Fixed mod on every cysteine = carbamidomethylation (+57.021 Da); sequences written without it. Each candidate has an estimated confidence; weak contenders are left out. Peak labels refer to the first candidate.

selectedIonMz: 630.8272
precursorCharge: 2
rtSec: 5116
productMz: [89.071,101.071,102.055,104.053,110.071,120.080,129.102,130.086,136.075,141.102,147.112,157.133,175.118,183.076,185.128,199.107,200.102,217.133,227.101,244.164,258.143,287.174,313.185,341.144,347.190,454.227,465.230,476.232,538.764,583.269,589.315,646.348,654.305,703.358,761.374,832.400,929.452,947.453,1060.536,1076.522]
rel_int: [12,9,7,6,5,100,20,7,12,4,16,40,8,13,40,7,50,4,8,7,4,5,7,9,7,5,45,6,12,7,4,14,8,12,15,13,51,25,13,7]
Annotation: 102.055 = imm(E), 120.080 = imm(F), 129.102 = y1-H2O, 130.086 = y1-NH3, 147.112 = y1, 157.133 = a2, 185.128 = b2, 199.107 = internal PE-CO, 227.101 = internal PE, 258.143 = y2-H2O, 341.144 = internal PEN, 347.190 = y3, 454.227 = internal PENL, 465.230 = y8²⁺, 476.232 = y4, 538.764 = y9²⁺, 583.269 = internal PENLE, 589.315 = y5, 654.305 = internal PENLEA, 703.358 = y6, 832.400 = y7, 929.452 = y8, 1076.522 = y9
ID: ALFPENLEAEK
Assignment confidence: confident
Runners-up: nothing close
Theoretical neutral mass: 1259.6398 Da
Precursor mass error: +0.1 ppm
Protein: Osteoclast-stimulating factor 1 (myo1eb, A0A671UE07)
Neutral mass: 1259.640 Da
Residues whose order the peaks leave open: A1-L2, A9-E10

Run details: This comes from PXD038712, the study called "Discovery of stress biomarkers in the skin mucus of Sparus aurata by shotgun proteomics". Taxonomy: Sparus aurata. The sample was digested using trypsin. These spectra were measured on Q Exactive.